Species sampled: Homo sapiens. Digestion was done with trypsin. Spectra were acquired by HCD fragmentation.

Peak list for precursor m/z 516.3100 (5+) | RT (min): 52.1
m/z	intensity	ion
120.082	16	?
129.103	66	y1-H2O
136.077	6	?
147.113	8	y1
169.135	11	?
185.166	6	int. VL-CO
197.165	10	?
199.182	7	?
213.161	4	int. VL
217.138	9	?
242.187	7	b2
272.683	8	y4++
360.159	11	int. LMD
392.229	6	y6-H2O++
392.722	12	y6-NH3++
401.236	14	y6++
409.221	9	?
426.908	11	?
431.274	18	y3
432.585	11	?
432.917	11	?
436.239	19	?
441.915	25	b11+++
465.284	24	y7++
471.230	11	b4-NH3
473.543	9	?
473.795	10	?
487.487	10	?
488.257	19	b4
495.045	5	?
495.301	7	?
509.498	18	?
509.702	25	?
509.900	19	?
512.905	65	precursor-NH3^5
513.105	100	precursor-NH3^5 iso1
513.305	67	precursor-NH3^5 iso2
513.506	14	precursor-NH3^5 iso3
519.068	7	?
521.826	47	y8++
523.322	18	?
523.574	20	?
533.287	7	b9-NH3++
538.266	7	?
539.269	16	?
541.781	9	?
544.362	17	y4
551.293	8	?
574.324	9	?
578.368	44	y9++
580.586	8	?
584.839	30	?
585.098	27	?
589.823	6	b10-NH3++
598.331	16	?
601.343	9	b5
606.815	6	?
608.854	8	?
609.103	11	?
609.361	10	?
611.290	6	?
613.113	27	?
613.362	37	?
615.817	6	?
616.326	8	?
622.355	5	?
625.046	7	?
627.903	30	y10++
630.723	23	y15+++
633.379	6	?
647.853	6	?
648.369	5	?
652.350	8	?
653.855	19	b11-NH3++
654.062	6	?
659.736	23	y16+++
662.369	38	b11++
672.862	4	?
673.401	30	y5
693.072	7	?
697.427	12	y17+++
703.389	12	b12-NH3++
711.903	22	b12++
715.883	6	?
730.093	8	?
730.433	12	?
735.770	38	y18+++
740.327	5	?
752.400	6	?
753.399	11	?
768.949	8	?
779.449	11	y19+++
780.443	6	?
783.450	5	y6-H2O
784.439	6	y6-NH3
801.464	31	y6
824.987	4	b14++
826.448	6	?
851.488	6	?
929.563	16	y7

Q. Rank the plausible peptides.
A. KLMDLSHRTLQVLIKQEIQRK
Estimated confidence: 0.99

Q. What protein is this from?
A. Nucleoporin p54 (NUP54, Q7Z3B4), residues 378 to 398.

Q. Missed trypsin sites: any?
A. 4 altogether: after K1, R8, K15 and R20.